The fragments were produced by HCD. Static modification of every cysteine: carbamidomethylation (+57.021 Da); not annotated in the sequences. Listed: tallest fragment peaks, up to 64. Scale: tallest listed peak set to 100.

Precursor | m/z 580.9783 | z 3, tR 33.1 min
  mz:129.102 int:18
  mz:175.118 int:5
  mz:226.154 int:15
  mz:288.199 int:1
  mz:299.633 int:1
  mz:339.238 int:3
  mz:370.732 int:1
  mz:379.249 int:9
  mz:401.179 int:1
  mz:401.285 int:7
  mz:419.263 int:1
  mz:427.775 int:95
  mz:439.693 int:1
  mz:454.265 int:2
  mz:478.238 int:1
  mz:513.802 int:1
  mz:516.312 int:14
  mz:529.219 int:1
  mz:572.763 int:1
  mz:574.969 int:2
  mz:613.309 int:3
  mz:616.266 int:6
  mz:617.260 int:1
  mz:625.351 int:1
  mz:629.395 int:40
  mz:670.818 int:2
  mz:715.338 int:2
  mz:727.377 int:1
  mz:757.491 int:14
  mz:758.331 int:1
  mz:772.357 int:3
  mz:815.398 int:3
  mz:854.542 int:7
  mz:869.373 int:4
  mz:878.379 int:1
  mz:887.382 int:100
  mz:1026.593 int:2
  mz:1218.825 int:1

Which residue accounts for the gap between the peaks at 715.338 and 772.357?
With a residue mass of 57.021, glycine (G) matches the gap of 57.019.

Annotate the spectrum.
* 175.118 = y1
* 288.199 = y2
* 401.285 = y3
* 516.312 = y4
* 629.395 = y5
* 757.491 = y6
* 379.249 = y6^2
* 854.542 = y7
* 427.775 = y7^2
* 1026.593 = y9
* 513.802 = y9^2
* 401.179 = b3
* 616.266 = b5
* 715.338 = b6
* 772.357 = b7
* 887.382 = b8
* 613.309 = b11^2
* 670.818 = b12^2
* 370.732 = y6-NH3^2
* 419.263 = y7-NH3^2
* 299.633 = b5-H2O^2
* 869.373 = b8-H2O
* 574.969 = precursor-H2O^3
* 226.154 = int(PK)
* 339.238 = int(PKI)
* 454.265 = int(DPKI)

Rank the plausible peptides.
ERDQSVGDPKIDLIR (99%)

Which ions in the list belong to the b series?
b3, b5, b6, b7, b8, b11 and b12.

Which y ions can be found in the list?
y1, y2, y3, y4, y5, y6, y7 and y9.

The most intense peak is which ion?
m/z 887.382 is b8: the first 8 residues (ERDQSVGD), charge 1+.